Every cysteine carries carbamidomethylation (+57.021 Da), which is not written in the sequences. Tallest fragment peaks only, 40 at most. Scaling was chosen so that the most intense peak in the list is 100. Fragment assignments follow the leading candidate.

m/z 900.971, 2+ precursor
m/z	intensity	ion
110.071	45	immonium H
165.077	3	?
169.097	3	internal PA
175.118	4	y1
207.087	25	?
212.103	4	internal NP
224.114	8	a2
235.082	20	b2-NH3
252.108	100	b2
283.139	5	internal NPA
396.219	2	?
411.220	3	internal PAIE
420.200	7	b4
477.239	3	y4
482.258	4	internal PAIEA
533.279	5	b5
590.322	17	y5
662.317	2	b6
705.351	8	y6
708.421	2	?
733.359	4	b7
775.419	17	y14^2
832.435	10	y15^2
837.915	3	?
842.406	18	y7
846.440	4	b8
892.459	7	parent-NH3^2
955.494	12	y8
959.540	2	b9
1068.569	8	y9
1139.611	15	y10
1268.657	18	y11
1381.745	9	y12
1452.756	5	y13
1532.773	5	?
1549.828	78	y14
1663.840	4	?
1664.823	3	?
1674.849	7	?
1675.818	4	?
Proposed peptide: HNPAIEALLHDLSSQR
Estimated confidence: 99%
Monoisotopic mass: 1799.9278 Da | Explained intensity: 88% | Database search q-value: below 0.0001 | Measured neutral mass: 1799.927 Da | Residues whose order the peaks leave open: S13-Q15

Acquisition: Sample: Homo sapiens. Anti-FLAG immunoprecipitation from HepG2 lysates, SDS-PAGE, in-gel trypsin digestion; nano-LC on C18 column, Q Exactive, data-dependent top-20 HCD, positive mode. Sample details: strain: HepG2; material: cells; genotype: FLAG-tagged Fam20C overexpression; extract: anti-FLAG immunoprecipitation, in-gel digest. The protein sample was treated with trypsin for digestion. Instrument: Q Exactive, HCD.